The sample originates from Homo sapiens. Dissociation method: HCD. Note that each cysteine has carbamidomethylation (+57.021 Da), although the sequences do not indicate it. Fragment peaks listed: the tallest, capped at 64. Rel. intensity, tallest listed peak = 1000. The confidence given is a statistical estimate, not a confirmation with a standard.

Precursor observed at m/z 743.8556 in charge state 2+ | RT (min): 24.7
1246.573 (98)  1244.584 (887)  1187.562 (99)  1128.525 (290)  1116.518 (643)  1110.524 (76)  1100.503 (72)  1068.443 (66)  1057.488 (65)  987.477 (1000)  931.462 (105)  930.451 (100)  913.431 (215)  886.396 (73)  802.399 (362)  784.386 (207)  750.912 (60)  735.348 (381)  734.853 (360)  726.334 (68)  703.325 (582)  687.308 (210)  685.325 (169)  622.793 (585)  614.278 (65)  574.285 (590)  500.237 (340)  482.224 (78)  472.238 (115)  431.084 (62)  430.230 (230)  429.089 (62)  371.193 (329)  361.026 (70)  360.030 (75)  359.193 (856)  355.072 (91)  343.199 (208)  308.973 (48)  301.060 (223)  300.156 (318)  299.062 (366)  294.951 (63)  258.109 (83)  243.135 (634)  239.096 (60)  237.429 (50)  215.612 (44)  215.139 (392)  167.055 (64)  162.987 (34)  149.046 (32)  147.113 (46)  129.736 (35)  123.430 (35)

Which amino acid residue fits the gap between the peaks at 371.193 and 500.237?
The residue matching the gap of 129.044 is glutamate (E), residue mass 129.043.

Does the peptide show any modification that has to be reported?
No, none.

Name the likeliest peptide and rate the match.
LEGAEGQVEGSAPDK
Match confidence: confident

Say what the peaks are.
y10: 987.477
y13: 1244.584
y3: 359.193
y11: 1116.518
b2: 243.135
y6: 574.285
y13++: 622.793
y7: 703.325
a2: 215.139
prec-NH3++: 735.348
y8: 802.399
prec-H2O++: 734.853
b5: 500.237
b4: 371.193
b3: 300.156
b12: 1128.525
y4: 430.230
b9: 913.431
y14++: 687.308
a4: 343.199
b8: 784.386
b7: 685.325
a5: 472.238
y9 iso1: 931.462
y9: 930.451
y12: 1187.562
EGA internal: 258.109
b5-H2O: 482.224
b12-H2O: 1110.524
y13-NH3++: 614.278
b11: 1057.488
y1: 147.113

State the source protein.
cAMP-dependent protein kinase inhibitor gamma (PKIG, Q9Y2B9), residues 47 to 61.